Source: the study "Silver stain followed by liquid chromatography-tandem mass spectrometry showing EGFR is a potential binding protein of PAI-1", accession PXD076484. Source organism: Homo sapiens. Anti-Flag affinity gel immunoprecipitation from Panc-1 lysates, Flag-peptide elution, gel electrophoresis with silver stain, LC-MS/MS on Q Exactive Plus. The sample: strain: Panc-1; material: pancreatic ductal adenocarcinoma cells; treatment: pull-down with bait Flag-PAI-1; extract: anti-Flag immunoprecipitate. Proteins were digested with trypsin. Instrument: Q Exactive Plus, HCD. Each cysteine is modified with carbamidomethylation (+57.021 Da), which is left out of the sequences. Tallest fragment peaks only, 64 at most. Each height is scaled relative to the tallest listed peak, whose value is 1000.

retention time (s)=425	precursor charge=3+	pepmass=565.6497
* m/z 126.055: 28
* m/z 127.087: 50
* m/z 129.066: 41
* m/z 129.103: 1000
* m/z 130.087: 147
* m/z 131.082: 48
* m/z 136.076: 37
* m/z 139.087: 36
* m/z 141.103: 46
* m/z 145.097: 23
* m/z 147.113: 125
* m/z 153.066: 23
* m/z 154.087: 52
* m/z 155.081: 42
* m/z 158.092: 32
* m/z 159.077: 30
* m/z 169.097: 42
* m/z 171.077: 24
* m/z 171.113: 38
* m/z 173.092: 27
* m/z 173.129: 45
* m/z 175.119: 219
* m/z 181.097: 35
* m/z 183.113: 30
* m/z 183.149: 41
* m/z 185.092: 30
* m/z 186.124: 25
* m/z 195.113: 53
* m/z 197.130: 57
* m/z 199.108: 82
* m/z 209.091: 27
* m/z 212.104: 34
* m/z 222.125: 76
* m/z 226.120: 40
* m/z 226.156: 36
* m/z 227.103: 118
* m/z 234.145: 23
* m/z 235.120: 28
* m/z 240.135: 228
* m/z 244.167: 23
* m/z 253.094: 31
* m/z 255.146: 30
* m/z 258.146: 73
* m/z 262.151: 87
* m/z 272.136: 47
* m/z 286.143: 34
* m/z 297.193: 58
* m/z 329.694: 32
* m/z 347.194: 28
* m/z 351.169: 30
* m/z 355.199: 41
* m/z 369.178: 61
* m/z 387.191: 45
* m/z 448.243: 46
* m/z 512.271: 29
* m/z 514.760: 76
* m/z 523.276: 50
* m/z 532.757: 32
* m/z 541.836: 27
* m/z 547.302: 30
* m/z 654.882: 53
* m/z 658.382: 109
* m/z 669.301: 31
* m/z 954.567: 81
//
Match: EKEPEKPAKPLTAEK (prob. 99%)
Elemental formula: C75H127N19O25
Calculated monoisotopic mass: 1693.9251 Da
From protein: Stromal membrane-associated protein 1 (SMAP1, Q8IYB5)
Residues: 178-192
Organism: Homo sapiens
Order taken from the database: E1-K2, P4-E5, P7-K9, P10-L11, A13-E14
Assignments: 147.113 [y1 +K] | 347.194 [y3 +AE] | 448.243 [y4 +T] | 658.382 [y6 +PL] | 329.694 [y6^2] | 954.567 [y9 +PAK] | 541.836 [y10^2 +K] | 654.882 [y12^2 +PE] | 258.146 [b2 +EK] | 387.191 [b3 +E] | 129.103 [y1-H2O] | 130.087 [y1-NH3] | 240.135 [b2-H2O] | 369.178 [b3-H2O] | 185.092 [b3-H2O^2] | 297.193 [int. KPA] | 355.199 [int. KEP] | 512.271 [int. PLTAE]